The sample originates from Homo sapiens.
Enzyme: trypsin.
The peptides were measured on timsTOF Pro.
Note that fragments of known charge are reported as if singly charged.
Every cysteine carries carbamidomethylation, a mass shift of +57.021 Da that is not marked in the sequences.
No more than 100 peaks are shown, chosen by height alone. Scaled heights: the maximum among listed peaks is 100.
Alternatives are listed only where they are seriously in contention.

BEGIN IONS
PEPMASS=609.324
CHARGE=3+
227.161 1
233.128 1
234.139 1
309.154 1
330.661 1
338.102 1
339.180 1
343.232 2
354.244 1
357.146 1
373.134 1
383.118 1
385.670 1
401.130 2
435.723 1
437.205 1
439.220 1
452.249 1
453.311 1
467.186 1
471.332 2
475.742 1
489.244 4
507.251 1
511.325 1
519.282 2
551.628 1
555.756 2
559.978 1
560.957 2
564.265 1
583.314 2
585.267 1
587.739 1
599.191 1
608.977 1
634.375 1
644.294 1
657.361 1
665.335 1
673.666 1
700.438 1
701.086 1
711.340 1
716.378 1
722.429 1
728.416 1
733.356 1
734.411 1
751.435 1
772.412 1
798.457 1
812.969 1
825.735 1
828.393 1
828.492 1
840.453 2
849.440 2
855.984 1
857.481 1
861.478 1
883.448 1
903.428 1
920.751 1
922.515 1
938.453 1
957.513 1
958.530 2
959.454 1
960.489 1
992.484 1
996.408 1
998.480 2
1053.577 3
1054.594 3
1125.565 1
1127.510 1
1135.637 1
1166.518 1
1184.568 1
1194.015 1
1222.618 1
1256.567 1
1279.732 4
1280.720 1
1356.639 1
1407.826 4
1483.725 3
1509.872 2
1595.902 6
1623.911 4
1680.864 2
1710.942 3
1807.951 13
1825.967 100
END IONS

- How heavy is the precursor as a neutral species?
  The neutral mass is 1824.950 Da, from (m/z − 1.00728) × 3.

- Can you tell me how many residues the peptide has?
  Residue count: 16.

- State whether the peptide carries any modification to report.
  Negative.

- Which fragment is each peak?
  343.232 (y3), 471.332 (y4), 828.492 (y7), 957.513 (y8), 1054.594 (y9), 1279.732 (y11), 1407.826 (y12), 1595.902 (y14), 798.457 (y14(2+)), 1710.942 (y15), 855.984 (y15(2+)), 644.294 (b6), 998.480 (b9), 1127.510 (b10), 564.265 (b10(2+)), 1256.567 (b11), 1483.725 (b13), 519.282 (y9-17(2+)), 401.130 (b4-18), 555.756 (b10-17(2+)), 733.356 (b13-18(2+)), 1825.967 (p), 452.249 (PKPE internal)

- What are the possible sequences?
  1. DDSTKPKPEEEVKPVK	99%

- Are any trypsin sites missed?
  No site was missed.

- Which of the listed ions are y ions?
  y3, y4, y7, y8, y9, y11, y12, y14 and y15.

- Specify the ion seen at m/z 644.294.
  The identity of the m/z 644.294 peak is b6: the first 6 residues (DDSTKP), charge 1+.